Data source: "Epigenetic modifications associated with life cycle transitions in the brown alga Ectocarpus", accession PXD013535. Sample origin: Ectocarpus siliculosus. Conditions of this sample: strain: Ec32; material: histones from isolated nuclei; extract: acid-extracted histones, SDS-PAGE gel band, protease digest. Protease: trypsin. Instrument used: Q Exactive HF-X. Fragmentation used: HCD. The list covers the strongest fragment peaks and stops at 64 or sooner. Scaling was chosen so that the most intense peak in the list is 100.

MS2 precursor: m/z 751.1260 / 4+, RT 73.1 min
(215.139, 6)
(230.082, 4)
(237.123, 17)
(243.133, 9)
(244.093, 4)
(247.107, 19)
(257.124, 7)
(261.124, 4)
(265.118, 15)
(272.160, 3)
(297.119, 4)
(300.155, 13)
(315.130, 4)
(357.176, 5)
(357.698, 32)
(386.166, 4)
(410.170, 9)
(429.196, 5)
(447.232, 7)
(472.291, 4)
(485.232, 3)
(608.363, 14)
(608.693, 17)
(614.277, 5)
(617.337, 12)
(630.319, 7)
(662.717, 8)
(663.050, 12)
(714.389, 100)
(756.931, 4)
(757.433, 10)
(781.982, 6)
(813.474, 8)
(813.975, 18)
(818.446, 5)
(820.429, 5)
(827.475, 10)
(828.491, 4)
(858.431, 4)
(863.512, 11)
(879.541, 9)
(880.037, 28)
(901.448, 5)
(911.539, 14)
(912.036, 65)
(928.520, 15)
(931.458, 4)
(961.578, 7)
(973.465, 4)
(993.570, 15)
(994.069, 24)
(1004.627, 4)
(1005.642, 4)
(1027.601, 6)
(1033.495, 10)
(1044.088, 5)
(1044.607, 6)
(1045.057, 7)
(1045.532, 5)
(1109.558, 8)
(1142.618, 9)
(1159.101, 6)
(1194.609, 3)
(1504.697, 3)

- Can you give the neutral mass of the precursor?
  Subtract 1.00728 from the m/z and multiply the result by 4: 3000.475 Da.

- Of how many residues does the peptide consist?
  28 residues long.

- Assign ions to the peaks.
    447.232 y4
  617.337 y6 +GI
  714.389 y7 +P
  357.698 y7++
  827.475 y8 +L
  928.520 y9 +T
  1027.601 y10 +V
  1142.618 y11 +D
  1109.558 y20++
  1159.101 y21++ +V
  1194.609 y22++ +A
  820.429 y23+++ +A
  858.431 y24+++ +N
  901.448 y25+++ +E
  300.155 b3 +DAL
  429.196 b4 +E
  614.277 b6 +NA
  272.160 a3
  257.124 NAA internal
  297.119 ENA-H2O internal
  315.130 ENA internal
  357.176 LEN internal
  386.166 ENAA internal

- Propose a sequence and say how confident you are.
  1. DALENAAVEAEM[+15.9949]EKDKVDVTLPGIQSGR [confident]

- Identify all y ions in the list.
  y4, y6, y7, y8, y9, y10, y11, y20, y21, y22, y23, y24 and y25.